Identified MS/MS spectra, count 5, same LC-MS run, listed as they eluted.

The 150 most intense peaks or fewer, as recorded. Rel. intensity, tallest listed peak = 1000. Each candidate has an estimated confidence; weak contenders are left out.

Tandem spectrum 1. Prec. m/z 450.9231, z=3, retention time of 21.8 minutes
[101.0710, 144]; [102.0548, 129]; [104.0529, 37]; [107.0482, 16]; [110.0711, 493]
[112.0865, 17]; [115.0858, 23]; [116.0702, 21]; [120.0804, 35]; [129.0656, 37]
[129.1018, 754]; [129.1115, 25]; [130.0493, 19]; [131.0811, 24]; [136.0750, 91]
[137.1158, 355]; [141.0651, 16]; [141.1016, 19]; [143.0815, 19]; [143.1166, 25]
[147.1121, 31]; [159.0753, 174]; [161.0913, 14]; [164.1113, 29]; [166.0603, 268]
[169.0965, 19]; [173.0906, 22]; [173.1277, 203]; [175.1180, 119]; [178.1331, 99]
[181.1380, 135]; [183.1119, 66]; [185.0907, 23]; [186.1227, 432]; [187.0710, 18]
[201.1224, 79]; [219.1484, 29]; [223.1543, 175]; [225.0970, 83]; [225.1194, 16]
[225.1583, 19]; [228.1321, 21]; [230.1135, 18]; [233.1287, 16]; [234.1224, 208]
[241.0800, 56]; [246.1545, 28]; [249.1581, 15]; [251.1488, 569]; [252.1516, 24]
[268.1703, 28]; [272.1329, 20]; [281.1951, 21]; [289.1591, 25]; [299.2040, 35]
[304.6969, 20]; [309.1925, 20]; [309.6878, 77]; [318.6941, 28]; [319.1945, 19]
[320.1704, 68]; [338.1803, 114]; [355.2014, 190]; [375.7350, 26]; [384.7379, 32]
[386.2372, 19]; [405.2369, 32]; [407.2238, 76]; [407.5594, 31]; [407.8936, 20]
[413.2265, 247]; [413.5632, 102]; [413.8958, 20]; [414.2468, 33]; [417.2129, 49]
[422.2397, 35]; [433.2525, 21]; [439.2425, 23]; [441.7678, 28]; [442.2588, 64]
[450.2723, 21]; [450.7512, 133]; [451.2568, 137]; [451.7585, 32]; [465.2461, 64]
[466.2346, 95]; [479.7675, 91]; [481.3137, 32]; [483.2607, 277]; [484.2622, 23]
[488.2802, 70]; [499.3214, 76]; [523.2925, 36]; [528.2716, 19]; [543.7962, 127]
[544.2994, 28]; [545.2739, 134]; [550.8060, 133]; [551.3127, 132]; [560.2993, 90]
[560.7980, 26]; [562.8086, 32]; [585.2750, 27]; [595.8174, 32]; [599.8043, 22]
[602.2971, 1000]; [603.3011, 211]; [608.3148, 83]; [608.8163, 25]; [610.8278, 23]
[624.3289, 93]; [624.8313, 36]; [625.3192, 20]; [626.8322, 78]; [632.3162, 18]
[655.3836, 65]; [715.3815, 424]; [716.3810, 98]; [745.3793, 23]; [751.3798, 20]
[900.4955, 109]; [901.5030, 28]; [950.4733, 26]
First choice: LHSIGKIGGAQNR (prob. 0.99)
Species: Homo sapiens
Assigned peaks: 101.07 is immonium Q; 110.07 is immonium H; 112.09 is immonium R-NH3; 129.11 is immonium R; 175.12 is y1; 223.15 is a2; 228.13 is IGG internal; 251.15 is b2; 252.15 is b2 iso1; 272.13 is y2-NH3; 289.16 is y2; 299.20 is IGK internal; 309.69 is b6-H2O^2; 318.69 is b6^2; 319.19 is b6^2 iso1; 320.17 is b3-H2O; 338.18 is b3; 386.24 is SIGK internal; 413.23 is y12^3; 413.56 is y12^3 iso1; 413.90 is y12^3 iso2; 417.21 is y3; 422.24 is y8^2; 433.25 is b4-H2O; 523.29 is b11-NH3^2; 545.27 is y5; 550.81 is y11^2; 551.31 is y11^2 iso1; 585.28 is y6-NH3; 602.30 is y6; 603.30 is y6 iso1; 610.83 is y12-NH3^2; 715.38 is y7; 716.38 is y7 iso1; 900.50 is y9; 901.50 is y9 iso1

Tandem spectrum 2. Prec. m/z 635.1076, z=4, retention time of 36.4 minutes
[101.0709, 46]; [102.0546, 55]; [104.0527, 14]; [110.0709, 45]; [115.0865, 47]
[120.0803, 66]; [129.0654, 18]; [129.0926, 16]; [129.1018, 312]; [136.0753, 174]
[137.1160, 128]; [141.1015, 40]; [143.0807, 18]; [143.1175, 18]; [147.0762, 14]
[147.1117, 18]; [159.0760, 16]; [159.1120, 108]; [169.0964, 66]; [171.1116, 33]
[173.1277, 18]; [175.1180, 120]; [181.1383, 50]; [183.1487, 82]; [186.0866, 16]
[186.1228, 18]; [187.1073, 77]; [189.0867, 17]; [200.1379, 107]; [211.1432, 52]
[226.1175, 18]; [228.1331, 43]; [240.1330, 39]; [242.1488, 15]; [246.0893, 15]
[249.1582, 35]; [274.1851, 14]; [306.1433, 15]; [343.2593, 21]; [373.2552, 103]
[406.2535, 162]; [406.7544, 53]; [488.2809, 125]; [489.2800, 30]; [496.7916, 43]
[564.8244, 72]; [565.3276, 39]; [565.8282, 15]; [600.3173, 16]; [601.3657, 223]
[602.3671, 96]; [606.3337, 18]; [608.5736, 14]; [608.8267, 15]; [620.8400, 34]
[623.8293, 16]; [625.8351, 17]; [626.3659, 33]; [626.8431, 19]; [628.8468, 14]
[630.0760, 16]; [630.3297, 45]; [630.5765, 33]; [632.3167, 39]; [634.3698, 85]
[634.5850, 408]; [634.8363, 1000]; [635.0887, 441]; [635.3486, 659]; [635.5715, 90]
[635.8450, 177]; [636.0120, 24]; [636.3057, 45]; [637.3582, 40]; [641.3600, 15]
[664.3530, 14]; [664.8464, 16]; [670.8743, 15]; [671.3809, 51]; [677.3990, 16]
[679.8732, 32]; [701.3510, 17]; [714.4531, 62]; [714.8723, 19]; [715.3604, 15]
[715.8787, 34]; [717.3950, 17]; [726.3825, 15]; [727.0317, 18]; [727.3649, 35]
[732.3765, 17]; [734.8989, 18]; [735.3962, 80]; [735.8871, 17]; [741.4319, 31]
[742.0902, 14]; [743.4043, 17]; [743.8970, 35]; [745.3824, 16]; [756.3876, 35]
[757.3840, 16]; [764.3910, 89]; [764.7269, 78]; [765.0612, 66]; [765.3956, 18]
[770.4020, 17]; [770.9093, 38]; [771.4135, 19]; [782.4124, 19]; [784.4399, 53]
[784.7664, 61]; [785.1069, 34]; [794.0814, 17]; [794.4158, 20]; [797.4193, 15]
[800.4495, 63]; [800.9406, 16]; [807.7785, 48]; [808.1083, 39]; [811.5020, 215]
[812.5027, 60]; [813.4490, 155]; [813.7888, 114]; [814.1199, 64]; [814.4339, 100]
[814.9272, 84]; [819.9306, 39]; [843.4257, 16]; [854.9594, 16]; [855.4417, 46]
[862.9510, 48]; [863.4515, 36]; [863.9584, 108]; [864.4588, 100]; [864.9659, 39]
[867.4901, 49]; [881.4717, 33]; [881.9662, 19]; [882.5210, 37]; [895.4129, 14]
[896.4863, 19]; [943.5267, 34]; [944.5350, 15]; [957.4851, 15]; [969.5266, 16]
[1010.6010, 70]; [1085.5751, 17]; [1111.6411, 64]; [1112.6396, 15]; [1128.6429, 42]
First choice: VSEQTRVNAAKNKTGAAPIIDVVR (prob. 0.99)
Species: Homo sapiens
Assigned peaks: 101.07 is immonium Q; 102.05 is immonium E; 159.11 is a2; 169.10 is b2-H2O; 175.12 is y1; 187.11 is b2; 240.13 is AAP internal; 274.19 is y2; 373.26 is y3; 406.25 is y7^2; 406.75 is y7^2 iso1; 488.28 is y4; 489.28 is y4 iso1; 496.79 is y10-H2O^2; 601.37 is y5; 602.37 is y5 iso1; 677.40 is y13^2; 701.35 is b6; 714.45 is y6; 741.43 is y14^2; 782.41 is b7-H2O; 784.44 is y22^3; 811.50 is y7; 812.50 is y7 iso1; 813.45 is y23^3; 813.79 is y23^3 iso1; 814.12 is y23^3 iso2; 819.93 is b16-NH3^2; 854.96 is b17-H2O^2; 855.44 is b17-NH3^2; 863.96 is b17^2; 864.46 is b17^2 iso1; 864.97 is b17^2 iso2; 1010.60 is y10; 1111.64 is y11; 1112.64 is y11 iso1

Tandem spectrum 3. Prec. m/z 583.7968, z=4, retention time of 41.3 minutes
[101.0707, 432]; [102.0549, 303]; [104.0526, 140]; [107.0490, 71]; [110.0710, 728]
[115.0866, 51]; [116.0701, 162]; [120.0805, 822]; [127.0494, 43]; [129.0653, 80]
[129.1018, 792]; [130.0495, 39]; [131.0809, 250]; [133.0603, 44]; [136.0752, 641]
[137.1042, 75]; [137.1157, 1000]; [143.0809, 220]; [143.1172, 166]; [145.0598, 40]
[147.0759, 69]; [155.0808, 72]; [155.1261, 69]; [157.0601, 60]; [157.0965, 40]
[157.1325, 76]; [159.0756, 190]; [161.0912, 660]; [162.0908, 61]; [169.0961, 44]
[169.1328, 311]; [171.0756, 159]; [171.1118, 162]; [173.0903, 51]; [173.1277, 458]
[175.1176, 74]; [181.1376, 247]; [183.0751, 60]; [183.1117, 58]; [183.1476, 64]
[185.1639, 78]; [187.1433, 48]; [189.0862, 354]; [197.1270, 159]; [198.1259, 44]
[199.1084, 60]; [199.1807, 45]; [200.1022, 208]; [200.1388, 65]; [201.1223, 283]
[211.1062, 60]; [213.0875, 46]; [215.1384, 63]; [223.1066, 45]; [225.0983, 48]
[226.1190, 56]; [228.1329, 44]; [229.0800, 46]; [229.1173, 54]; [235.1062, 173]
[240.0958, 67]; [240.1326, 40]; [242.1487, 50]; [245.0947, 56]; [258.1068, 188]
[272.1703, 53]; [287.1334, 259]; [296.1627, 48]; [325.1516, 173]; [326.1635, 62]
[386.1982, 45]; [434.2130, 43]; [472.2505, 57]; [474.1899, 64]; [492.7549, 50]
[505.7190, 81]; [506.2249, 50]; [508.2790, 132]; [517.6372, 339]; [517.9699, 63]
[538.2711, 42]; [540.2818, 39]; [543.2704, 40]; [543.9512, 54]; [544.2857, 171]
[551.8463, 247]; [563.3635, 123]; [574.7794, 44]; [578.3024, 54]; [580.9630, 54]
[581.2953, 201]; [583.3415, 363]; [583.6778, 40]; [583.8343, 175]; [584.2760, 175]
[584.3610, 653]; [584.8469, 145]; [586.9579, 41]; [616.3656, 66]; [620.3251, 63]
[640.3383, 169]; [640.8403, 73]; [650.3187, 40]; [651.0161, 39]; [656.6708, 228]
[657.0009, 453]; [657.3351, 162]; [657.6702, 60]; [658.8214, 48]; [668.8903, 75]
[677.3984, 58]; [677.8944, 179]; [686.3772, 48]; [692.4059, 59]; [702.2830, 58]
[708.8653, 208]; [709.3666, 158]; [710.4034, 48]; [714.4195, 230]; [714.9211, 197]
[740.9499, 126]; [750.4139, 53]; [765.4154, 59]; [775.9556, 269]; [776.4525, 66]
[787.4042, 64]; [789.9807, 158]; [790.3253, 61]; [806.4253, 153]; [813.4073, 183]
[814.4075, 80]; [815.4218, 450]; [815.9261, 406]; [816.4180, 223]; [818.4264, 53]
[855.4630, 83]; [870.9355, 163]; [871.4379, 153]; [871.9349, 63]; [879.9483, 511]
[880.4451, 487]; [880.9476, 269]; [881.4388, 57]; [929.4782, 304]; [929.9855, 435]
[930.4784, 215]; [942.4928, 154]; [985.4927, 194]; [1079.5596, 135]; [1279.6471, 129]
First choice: TSSAQVEGGVHSLHSYEKRLF (prob. 0.99)
Species: Homo sapiens
Assigned peaks: 101.07 is immonium Q; 102.05 is immonium E; 110.07 is immonium H; 120.08 is immonium F; 136.08 is immonium Y; 161.09 is a2; 171.08 is b2-H2O; 189.09 is b2; 258.11 is b3-H2O; 287.13 is SAQ internal; 386.20 is SAQV internal; 540.28 is y8^2; 543.95 is y14^3; 563.36 is y4; 586.96 is y15^3; 640.34 is y10^2; 640.84 is y10^2 iso1; 692.41 is y5; 708.87 is y11^2; 709.37 is y11^2 iso1; 806.43 is y14-H2O^2; 815.42 is y14^2; 815.93 is y14^2 iso1; 855.46 is y6; 870.94 is y15-H2O^2; 871.44 is y15-H2O^2 iso1; 871.93 is y15-H2O^2 iso2; 879.95 is y15^2; 880.45 is y15^2 iso1; 880.95 is y15^2 iso2; 929.48 is y16^2; 929.99 is y16^2 iso1; 942.49 is y7; 1079.56 is y8

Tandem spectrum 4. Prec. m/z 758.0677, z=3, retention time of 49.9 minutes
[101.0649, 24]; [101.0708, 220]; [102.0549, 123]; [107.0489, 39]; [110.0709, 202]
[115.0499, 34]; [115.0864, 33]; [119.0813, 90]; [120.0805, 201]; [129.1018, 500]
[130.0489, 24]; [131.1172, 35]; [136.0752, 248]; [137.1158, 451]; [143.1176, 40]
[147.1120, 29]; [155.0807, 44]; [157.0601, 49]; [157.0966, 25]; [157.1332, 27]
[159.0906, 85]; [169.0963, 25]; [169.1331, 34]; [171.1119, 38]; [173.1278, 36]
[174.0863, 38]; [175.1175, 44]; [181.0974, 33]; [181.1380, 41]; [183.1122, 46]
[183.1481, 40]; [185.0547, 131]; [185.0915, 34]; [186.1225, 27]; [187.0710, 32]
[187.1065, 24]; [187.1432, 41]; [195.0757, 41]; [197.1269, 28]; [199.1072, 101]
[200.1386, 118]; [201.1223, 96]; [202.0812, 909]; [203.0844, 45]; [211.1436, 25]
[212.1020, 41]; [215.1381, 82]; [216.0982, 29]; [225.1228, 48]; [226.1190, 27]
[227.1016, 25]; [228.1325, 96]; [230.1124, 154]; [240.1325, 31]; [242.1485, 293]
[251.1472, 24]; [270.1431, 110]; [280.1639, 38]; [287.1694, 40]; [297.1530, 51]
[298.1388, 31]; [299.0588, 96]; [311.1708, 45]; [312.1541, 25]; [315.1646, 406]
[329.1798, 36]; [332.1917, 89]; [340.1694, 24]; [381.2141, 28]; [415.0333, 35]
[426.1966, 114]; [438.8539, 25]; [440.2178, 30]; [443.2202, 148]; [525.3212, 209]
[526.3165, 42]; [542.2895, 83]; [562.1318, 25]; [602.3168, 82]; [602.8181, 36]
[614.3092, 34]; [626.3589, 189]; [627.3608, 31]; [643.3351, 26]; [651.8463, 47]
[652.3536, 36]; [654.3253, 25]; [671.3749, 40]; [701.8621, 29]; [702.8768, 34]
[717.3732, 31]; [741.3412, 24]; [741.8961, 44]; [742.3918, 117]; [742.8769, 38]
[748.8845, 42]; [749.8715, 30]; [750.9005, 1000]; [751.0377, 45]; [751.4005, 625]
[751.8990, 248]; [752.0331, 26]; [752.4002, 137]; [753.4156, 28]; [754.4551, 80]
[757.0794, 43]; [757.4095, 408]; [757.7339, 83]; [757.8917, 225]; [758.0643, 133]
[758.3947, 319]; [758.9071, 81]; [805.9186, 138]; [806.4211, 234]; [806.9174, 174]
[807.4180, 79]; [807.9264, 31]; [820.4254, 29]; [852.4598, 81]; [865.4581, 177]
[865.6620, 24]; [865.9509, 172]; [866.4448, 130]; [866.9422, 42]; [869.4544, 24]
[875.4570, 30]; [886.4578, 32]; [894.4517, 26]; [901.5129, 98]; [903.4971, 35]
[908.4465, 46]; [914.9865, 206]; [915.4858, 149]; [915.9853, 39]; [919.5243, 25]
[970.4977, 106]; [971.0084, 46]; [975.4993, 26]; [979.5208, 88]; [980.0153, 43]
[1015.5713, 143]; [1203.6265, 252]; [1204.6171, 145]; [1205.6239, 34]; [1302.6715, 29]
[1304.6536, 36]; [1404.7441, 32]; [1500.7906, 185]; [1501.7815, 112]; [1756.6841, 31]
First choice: SNLQVTQPTVGMNFKTPRGPV as its M+1 isotope (prob. 0.90)
Species: Homo sapiens
Assigned peaks: 101.07 is immonium Q; 120.08 is immonium F; 129.10 is VG-CO internal; 155.08 is GP internal; 157.10 is VG internal; 171.11 is PT-CO internal; 173.13 is VT-CO internal; 174.09 is a2; 181.10 is PT-H2O internal; 183.11 is VT-H2O internal; 185.05 is b2-NH3; 197.13 is y2-H2O; 199.11 is PT internal; 200.14 is NL-CO internal; 201.12 is VT internal; 202.08 is b2; 203.08 is b2 iso1; 212.10 is TQ-H2O internal; 215.14 is y2; 226.12 is QP internal; 228.13 is NL internal; 230.11 is TQ internal; 242.15 is LQ internal; 287.17 is a3; 297.15 is b3-H2O; 298.14 is b3-NH3; 311.17 is QVT-H2O internal; 315.16 is b3; 329.18 is QVT internal; 426.20 is b4-NH3; 443.22 is b4; 542.29 is b5; 602.32 is y11^2; 602.82 is y11^2 iso1; 626.36 is y6; 627.36 is y6 iso1; 643.34 is b6; 651.85 is y12^2; 652.35 is y12^2 iso1; 741.90 is y14-H2O^2; 742.39 is y14-NH3^2; 750.90 is y14^2; 751.40 is y14^2 iso1; 751.90 is y14^2 iso2; 752.40 is y14^2 iso3; 754.46 is y7; 757.73 is prec^3; 758.06 is prec^3 iso1; 758.39 is prec^3 iso2; 805.92 is y15-H2O^2; 806.42 is y15-NH3^2; 806.92 is y15-NH3^2 iso1; 807.42 is y15-NH3^2 iso2; 807.93 is y15-NH3^2 iso3; 865.46 is y16^2; 901.51 is y8; 914.99 is y17^2; 915.49 is y17^2 iso1; 915.99 is y17^2 iso2; 970.50 is y18-NH3^2; 1015.57 is y9; 1203.63 is y11; 1500.79 is y14; 1501.78 is y14 iso1

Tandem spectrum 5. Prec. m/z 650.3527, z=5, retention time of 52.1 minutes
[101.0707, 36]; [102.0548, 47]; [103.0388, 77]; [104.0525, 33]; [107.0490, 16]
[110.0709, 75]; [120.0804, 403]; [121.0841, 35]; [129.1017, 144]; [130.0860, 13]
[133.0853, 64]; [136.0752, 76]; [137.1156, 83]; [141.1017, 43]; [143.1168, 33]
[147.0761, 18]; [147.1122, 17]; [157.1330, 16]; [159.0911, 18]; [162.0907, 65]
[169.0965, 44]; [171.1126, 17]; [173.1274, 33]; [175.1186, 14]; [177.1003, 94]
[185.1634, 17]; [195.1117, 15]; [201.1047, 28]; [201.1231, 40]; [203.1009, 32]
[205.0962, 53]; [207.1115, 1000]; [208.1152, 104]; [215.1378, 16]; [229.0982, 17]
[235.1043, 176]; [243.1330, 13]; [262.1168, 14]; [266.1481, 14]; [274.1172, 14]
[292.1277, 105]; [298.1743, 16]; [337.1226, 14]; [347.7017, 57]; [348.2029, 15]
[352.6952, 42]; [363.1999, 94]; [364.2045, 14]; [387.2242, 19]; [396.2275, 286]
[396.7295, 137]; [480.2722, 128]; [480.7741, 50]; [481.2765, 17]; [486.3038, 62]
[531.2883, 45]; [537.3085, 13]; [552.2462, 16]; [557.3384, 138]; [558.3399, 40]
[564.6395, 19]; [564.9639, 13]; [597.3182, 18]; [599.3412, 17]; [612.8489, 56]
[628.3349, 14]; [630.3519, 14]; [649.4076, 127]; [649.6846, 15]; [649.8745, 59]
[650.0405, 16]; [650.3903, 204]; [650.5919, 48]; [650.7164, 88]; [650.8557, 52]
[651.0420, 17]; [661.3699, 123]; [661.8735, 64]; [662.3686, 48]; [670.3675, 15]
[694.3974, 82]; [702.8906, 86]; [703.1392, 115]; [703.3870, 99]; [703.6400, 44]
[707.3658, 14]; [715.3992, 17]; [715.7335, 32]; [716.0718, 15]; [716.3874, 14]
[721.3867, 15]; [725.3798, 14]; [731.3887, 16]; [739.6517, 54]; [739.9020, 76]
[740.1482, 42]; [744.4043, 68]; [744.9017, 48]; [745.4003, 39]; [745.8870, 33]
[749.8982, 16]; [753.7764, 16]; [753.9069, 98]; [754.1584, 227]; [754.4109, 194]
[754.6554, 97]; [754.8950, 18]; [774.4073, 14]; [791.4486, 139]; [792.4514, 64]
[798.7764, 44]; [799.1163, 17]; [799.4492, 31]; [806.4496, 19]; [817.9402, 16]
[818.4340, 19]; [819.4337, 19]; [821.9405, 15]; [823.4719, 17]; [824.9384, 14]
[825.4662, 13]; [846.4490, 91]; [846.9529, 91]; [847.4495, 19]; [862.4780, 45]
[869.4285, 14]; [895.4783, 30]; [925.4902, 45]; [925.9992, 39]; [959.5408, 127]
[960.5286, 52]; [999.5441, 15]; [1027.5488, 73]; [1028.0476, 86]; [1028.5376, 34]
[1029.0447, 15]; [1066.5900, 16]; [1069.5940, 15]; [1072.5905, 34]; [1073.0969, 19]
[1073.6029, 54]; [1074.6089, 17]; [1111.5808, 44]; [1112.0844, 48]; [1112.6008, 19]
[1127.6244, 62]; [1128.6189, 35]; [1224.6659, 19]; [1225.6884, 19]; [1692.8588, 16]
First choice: SFGFGGSNVHIILRPNTQPPPAPAPHATLPR as its M+1 isotope (prob. 0.85)
Species: Homo sapiens
Assigned peaks: 101.07 is immonium Q; 110.07 is immonium H; 120.08 is immonium F; 121.08 is immonium F iso1; 141.10 is PA-CO internal; 169.10 is PA internal; 175.12 is y1; 177.10 is FG-CO internal; 195.11 is PP internal; 205.10 is FG internal; 207.11 is a2; 208.12 is a2 iso1; 215.14 is TL internal; 235.10 is b2; 262.12 is GFG internal; 266.15 is PPA internal; 274.12 is b3-H2O; 292.13 is b3; 347.70 is y6^2; 348.20 is y6^2 iso1; 363.20 is PPPA internal; 364.20 is PPPA internal iso1; 387.22 is y7-H2O^2; 396.23 is y7^2; 396.73 is y7^2 iso1; 480.27 is y9^2; 480.77 is y9^2 iso1; 481.28 is y9^2 iso2; 486.30 is y4; 531.29 is PPPAPA internal; 557.34 is y5; 558.34 is y5 iso1; 612.85 is y12^2; 661.37 is y13^2; 661.87 is y13^2 iso1; 694.40 is y6; 707.37 is b20^3; 715.40 is y20^3; 715.73 is y20^3 iso1; 716.07 is y20^3 iso2; 716.39 is y14-H2O^2; 774.41 is y7-NH3; 791.45 is y7; 792.45 is y7 iso1; 798.78 is y22^3; 799.12 is y22^3 iso1; 799.45 is y22^3 iso2; 862.48 is y8; 959.54 is y9; 1072.59 is y20^2; 1073.10 is y20^2 iso1; 1127.62 is y11; 1128.62 is y11 iso1; 1224.67 is y12

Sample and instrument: Taxon: Homo sapiens. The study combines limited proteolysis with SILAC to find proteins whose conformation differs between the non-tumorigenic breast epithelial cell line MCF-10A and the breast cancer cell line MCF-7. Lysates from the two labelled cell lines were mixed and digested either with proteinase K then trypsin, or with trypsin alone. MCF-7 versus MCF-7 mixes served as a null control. SILAC-labelled cell lysates mixed, limited proteolysis with proteinase K followed by trypsin (double digestion) or trypsin only (single digestion); bottom-up LC-MS/MS on a Q Exactive, three technical injections per biological replicate. The sample: material: cell lysate; method: SILAC, Q Exactive; silac pair: MCF-10A vs MCF-7. These are HCD spectra.